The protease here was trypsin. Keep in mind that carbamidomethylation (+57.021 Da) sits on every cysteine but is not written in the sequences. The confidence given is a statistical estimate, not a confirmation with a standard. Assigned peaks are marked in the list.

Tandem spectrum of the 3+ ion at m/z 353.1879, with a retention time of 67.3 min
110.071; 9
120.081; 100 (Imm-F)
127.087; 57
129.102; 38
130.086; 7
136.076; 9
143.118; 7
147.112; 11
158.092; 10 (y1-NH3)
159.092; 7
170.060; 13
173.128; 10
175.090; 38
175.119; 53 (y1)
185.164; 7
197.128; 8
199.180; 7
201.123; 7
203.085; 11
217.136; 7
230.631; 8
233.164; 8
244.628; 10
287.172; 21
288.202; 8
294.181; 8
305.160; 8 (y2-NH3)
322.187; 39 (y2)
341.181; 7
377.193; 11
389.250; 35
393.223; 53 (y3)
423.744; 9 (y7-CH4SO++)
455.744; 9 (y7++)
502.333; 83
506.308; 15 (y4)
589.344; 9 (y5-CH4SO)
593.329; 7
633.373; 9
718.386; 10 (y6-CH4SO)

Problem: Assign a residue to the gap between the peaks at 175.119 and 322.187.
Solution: The residue mass of phenylalanine (F) is 147.068, which matches the gap of 147.068.

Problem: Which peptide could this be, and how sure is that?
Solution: FKEM[+15.9949]IAFR
Estimated confidence: 99%
Also possible: none close

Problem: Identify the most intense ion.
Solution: You are looking at Imm-F at m/z 120.081, which corresponds to the immonium ion of phenylalanine.

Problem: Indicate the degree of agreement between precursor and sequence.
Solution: The error is -0.7 ppm relative to the theoretical m/z of 353.1882.